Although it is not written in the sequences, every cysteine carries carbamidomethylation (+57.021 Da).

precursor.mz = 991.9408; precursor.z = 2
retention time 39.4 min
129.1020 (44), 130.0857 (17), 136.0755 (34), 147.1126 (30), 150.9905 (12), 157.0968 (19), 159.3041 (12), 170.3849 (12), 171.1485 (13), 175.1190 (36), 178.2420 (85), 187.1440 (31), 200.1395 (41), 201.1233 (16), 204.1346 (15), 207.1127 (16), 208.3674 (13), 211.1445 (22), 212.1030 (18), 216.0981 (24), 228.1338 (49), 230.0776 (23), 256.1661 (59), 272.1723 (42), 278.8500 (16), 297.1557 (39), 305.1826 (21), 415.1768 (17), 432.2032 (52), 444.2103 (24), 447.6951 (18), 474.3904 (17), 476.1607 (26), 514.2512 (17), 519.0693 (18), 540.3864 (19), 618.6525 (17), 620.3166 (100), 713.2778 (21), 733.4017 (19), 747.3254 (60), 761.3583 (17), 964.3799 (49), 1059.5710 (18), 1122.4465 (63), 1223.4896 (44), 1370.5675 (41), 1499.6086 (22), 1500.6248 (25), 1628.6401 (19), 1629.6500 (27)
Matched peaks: {"175.1190": "y1 +R", "272.1723": "y2 +P", "432.2032": "y3 +C", "747.3254": "y5 +PW[Dioxidation]", "964.3799": "y7 +GC", "1122.4465": "y9 +GT", "1223.4896": "y10 +T", "1370.5675": "y11 +F", "1499.6086": "y12 +E", "1628.6401": "y13 +E", "157.0968": "b2 +GV", "256.1661": "b3 +V", "415.1768": "y3-NH3", "129.1020": "a2", "216.0981": "internal-GTG", "476.1607": "internal-CPW[Dioxidation]", "1500.6248": "y12 iso1", "1629.6500": "y13 iso1"}
Peptide matches: {"GVVVEEFTGTGCPW[Dioxidation]CPR": "probable"}
Modifications: dioxidation on W14 | Molecular formula: C85H127N23O28S2 | Calculated monoisotopic mass: 1981.8662 Da | Precursor error: +0.4 ppm | Bonds covered: 12 of 16 | Observed mass: 1981.867 Da | Stretches of unproven order: G1-V2, G9-T10, G11-C12, P13-W14

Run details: Species sampled: Prevotella intermedia ATCC 25611 = DSM 20706. Recorded for this sample: strain: ATCC 25611; medium: brain-heart infusion and tryptic soy broth with hemin, vitamin K and cysteine; time: 24 h growth. The digesting enzyme was trypsin. For these measurements the instrument was Orbitrap Fusion Lumos.